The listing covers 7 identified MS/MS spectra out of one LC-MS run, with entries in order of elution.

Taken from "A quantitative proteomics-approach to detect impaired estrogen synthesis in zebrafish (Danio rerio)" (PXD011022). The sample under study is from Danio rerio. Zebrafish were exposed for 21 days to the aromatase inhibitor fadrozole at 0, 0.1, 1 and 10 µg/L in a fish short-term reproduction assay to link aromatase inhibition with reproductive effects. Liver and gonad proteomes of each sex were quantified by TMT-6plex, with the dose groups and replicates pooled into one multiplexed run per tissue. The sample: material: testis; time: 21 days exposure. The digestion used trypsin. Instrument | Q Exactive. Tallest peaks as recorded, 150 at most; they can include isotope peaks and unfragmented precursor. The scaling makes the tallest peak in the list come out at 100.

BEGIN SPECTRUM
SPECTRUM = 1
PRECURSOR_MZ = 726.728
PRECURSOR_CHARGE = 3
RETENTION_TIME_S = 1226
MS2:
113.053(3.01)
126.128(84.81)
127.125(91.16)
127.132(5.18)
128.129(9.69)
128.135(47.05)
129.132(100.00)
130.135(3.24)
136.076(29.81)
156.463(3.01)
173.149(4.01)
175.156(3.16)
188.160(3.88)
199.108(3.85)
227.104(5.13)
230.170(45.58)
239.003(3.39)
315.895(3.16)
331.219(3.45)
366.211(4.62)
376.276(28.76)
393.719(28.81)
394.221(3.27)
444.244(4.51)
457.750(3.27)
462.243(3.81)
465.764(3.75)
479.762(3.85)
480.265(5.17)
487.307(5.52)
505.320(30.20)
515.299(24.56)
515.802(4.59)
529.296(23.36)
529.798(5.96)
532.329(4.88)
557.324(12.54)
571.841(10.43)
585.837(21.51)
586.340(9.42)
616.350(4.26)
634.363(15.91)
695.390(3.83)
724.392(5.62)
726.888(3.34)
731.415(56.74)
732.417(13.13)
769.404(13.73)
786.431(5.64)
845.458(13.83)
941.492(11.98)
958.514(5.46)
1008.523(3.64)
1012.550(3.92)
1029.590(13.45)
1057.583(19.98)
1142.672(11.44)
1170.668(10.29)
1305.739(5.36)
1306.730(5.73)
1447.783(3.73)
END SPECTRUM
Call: (tmt)-TSRPDTAVIYNPEEK(tmt) - 0.99
Molecular formula: C90[13C]8H158N22[15N]2O31; Bonds covered: 11 of 14; Organism: Danio rerio
Assigned peaks: 376.28 y1 | 505.32 y2 | 634.36 y3 | 731.42 y4 | 366.21 y4(2+) | 845.46 y5 | 1008.52 y6 | 331.22 b1 | 786.43 b5 | 393.72 b5(2+) | 444.24 b6(2+) | 958.51 b7 | 479.76 b7(2+) | 1057.58 b8 | 529.30 b8(2+) | 1170.67 b9 | 585.84 b9(2+) | 1447.78 b11 | 724.39 b11(2+) | 487.31 y2-18 | 616.35 y3-18 | 557.32 b3-17 | 769.40 b5-17 | 941.49 b7-17 | 1029.59 a8 | 1142.67 a9 | 199.11 internal-PE-28 | 227.10 internal-PE | 136.08 imm(Y) | 230.17 whole tag | 126.13 tag reporter | 127.13 tag reporter | 127.13 tag reporter | 128.13 tag reporter | 128.14 tag reporter | 129.13 tag reporter | 130.14 tag reporter | 394.22 b5(2+) isotope | 529.80 b8(2+) isotope | 586.34 b9(2+) isotope | 732.42 y4 isotope

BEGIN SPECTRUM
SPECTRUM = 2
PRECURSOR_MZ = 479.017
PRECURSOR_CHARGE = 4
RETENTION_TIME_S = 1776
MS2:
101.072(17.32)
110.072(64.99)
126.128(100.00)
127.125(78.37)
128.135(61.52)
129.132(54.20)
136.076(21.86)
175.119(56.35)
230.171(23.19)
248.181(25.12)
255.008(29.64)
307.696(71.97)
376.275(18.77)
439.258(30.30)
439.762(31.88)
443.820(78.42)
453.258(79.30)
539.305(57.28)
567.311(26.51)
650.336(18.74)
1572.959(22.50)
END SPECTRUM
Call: (tmt)-RLDYQVELQNLHR - 0.90
Molecular formula: C81[13C]4H138N25[15N]O24; Bonds covered: 5 of 12; Organism: Danio rerio
Assigned peaks: 175.12 y1 | 539.31 y4 | 650.34 y10(2+) | 307.70 b3(2+) | 453.26 b5(2+) | 567.31 b7(2+) | 101.07 imm(Q) | 110.07 imm(H) | 136.08 imm(Y) | 230.17 whole tag | 126.13 tag reporter | 127.13 tag reporter | 128.14 tag reporter | 129.13 tag reporter

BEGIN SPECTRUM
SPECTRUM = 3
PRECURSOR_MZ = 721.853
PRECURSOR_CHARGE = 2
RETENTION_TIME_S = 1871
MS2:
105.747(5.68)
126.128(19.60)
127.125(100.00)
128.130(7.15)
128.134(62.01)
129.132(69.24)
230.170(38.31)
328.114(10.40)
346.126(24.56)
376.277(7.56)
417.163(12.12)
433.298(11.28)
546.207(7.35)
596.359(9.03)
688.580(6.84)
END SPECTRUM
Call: (ac)-STDAEMAVYGK(tmt) - 0.99
Molecular formula: C59[13C]4H100N13[15N]O22S; Bonds covered: 6 of 10
Assigned peaks: 376.28 y1 | 433.30 y2 | 596.36 y3 | 346.13 b3 | 417.16 b4 | 546.21 b5 | 328.11 b3-18 | 230.17 whole tag | 126.13 tag reporter | 127.13 tag reporter | 128.13 tag reporter | 128.13 tag reporter | 129.13 tag reporter

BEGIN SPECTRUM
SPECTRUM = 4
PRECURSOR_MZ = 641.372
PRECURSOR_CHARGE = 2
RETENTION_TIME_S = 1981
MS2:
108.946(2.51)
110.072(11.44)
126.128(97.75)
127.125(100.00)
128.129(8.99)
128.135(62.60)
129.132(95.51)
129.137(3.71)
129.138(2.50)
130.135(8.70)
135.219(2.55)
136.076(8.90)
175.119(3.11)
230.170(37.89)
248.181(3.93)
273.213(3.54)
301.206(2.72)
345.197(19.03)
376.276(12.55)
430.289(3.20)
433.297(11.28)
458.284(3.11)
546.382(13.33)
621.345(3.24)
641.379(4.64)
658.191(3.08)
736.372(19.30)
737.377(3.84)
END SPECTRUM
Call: (tmt)-DIYDIGK(tmt) - 0.99
Molecular formula: C53[13C]8H98N10[15N]2O17; Bonds covered: 6 of 6; Organism: Danio rerio
Assigned peaks: 376.28 y1 | 433.30 y2 | 546.38 y3 | 345.20 b1 | 458.28 b2 | 621.35 b3 | 736.37 b4 | 430.29 a2 | 641.38 prec(2+) | 136.08 imm(Y) | 230.17 whole tag | 126.13 tag reporter | 127.13 tag reporter | 128.13 tag reporter | 128.14 tag reporter | 129.13 tag reporter | 129.14 tag reporter | 129.14 tag reporter | 130.14 tag reporter | 737.38 b4 isotope

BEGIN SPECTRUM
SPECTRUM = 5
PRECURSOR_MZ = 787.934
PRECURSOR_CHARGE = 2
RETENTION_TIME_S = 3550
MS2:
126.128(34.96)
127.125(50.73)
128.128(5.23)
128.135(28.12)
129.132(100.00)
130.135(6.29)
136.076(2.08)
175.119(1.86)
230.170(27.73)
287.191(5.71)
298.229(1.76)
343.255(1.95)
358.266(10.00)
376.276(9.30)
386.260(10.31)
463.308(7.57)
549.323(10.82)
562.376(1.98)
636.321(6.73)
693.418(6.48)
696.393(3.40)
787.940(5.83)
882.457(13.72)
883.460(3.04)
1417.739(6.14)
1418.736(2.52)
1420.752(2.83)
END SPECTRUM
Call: (tmt)-GVYFADMVSK(tmt) - 0.99
Molecular formula: C67[13C]8H117N13[15N]2O19S; Bonds covered: 8 of 9; Organism: Danio rerio
Assigned peaks: 376.28 y1 | 463.31 y2 | 562.38 y3 | 693.42 y4 | 287.19 b1 | 386.26 b2 | 549.32 b3 | 696.39 b4 | 882.46 b6 | 358.27 a2 | 787.94 prec(2+) | 136.08 imm(Y) | 230.17 whole tag | 126.13 tag reporter | 127.13 tag reporter | 128.13 tag reporter | 128.14 tag reporter | 129.13 tag reporter | 130.14 tag reporter | 883.46 b6 isotope

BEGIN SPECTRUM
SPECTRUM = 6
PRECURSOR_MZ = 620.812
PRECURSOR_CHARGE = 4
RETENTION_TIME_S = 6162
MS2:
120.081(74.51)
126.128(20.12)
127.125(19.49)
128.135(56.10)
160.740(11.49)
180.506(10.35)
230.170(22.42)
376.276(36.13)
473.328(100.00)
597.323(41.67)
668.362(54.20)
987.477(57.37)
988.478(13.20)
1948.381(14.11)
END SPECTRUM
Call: (tmt)-YFGAFGDLSC(cam)ASAIM(ox)GNPK(tmt) - 0.90
Molecular formula: C105[13C]8H172N24[15N]2O32S2; Bonds covered: 5 of 18; Organism: Danio rerio
Assigned peaks: 376.28 y1 | 473.33 y2 | 597.32 b3 | 668.36 b4 | 987.48 b7 | 120.08 imm(F) | 230.17 whole tag | 126.13 tag reporter | 127.13 tag reporter | 128.14 tag reporter | 988.48 b7 isotope

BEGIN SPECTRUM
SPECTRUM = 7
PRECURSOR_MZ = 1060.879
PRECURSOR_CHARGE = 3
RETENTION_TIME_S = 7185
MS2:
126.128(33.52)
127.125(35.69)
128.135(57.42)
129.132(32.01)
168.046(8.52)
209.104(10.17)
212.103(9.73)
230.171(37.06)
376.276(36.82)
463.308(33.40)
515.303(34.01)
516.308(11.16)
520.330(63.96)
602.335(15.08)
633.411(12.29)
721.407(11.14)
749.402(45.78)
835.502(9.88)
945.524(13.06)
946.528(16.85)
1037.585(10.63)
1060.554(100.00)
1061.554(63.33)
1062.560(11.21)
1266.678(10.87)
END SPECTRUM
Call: (tmt)-IGDSFPVDPNNTESLVQTAMTTLGSK(tmt) - 0.90
Molecular formula: C132[13C]8H228N32[15N]2O47S; Bonds covered: 10 of 25; Organism: Danio rerio
Assigned peaks: 376.28 y1 | 463.31 y2 | 520.33 y3 | 633.41 y4 | 835.50 y6 | 1037.59 y8 | 515.30 b3 | 602.34 b4 | 749.40 b5 | 945.52 b7 | 721.41 a5 | 212.10 internal-PN | 230.17 whole tag | 126.13 tag reporter | 127.13 tag reporter | 128.14 tag reporter | 129.13 tag reporter | 516.31 b3 isotope